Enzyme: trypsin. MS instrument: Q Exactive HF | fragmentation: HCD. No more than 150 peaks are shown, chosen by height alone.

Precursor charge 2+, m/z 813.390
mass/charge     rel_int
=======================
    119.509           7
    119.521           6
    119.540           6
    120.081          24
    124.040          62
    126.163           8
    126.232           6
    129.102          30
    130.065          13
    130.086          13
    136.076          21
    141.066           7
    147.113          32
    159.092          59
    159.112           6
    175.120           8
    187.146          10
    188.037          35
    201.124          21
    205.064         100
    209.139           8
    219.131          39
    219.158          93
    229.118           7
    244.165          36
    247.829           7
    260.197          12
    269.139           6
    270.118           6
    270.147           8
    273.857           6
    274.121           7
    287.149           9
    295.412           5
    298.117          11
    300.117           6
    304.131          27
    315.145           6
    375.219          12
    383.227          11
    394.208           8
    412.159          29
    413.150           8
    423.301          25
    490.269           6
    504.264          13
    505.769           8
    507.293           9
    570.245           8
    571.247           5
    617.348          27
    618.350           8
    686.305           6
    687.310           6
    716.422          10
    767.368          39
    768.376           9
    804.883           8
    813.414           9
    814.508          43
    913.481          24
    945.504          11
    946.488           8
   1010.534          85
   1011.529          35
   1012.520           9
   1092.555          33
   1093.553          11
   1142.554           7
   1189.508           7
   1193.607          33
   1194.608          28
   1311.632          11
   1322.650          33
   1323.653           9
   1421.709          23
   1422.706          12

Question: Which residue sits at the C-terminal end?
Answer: Lysine, K.

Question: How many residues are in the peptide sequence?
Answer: Length: 14 residues.

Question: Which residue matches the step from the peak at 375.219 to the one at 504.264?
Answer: The residue mass of glutamate (E) is 129.043, which matches the gap of 129.045.

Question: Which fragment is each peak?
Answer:
- 120.081: imm F
- 129.102: y1-H2O
- 130.086: y1-NH3
- 141.066: b2-CH4SO
- 147.113: y1
- 205.064: b2
- 260.197: y2
- 304.131: b3
- 375.219: y3
- 504.264: y4
- 617.348: y5
- 618.350: y5 isotope
- 716.422: y6
- 804.883: parent-NH3++
- 945.504: y8
- 1092.555: y9
- 1093.553: y9 isotope
- 1193.607: y10
- 1194.608: y10 isotope
- 1322.650: y11
- 1323.653: y11 isotope
- 1421.709: y12
- 1422.706: y12 isotope

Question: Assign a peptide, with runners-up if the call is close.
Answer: GM[+15.9949]VETFNDVLEDIK [99%]

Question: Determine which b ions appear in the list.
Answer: b2 and b3.

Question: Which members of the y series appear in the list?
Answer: y1, y2, y3, y4, y5, y6, y8, y9, y10, y11 and y12.

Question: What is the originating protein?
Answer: SD19268p (Dmel\CG8778, A1Z934), residues 66 to 79.